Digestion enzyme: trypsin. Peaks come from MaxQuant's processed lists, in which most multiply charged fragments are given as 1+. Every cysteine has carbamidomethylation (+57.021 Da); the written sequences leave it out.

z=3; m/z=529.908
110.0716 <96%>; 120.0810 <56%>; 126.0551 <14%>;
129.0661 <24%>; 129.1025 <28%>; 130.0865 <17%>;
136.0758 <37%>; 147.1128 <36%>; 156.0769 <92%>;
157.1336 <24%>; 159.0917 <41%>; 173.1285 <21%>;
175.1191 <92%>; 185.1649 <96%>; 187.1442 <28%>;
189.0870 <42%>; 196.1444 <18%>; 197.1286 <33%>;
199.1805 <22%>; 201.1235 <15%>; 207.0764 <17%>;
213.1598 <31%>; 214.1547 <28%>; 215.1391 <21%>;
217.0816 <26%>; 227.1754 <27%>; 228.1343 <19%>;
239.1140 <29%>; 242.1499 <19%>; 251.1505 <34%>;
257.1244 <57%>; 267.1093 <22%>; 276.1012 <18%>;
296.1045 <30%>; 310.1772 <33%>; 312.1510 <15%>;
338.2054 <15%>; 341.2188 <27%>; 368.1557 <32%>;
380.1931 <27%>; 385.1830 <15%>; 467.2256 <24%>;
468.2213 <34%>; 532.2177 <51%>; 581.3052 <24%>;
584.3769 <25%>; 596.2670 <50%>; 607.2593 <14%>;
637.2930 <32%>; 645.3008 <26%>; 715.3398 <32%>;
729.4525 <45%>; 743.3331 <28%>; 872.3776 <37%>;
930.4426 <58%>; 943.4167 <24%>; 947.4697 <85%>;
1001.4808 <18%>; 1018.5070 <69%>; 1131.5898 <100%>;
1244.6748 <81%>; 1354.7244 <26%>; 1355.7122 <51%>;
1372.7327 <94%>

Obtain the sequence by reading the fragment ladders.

Neutral mass 1586.702 Da (precursor m/z 529.908, 3+).

We read the y series from the C-terminus, starting from water plus a proton (19.018):
y1 156.0769: +137.0591 = H
y2 257.1244: +101.0475 = T
y3 385.1830: +128.0586 = Q
y4 532.2177: +147.0347 = M(+15.99)
y5 645.3008: +113.0831 = L/I
End of the y ladder to MH+: 942.41 = an unread stretch

Take a proton (1.007) as the start and read the b series from the N-terminus:
b2 217.0816: +216.0743 = perhaps D + T, or E + S (order unknown)
b4 467.2256: +250.1440 = perhaps H + L/I (order unknown)
b5 596.2670: +129.0414 = E
b6 743.3331: +147.0661 = F
b7 872.3776: +129.0445 = E
b8 943.4167: +71.0391 = A

Combined: <216.0743><250.1440>EFEALM[Oxidation]QTH. These steps give only the mass of each gap. Any L could be I.

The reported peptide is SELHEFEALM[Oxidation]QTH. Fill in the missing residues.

- SE: calculated 216.075, observed 216.0743
- LH: calculated 250.143, observed 250.1440
Calculated mass 1586.704 Da; observed 1586.702 Da.

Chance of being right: 99%
Annotated peaks:
110.0716 → Imm-H
156.0769 → y1
257.1244 → y2
120.0810 → Imm-F
532.2177 → y4
596.2670 → b5
189.0870 → a2
872.3776 → b7
468.2213 → y4-CH4SO
368.1557 → y3-NH3
715.3398 → a6
239.1140 → y2-H2O
743.3331 → b6
380.1931 → internal ELH
645.3008 → y5
217.0816 → b2
581.3052 → y5-CH4SO
129.0661 → y2++
467.2256 → b4
943.4167 → b8
385.1830 → y3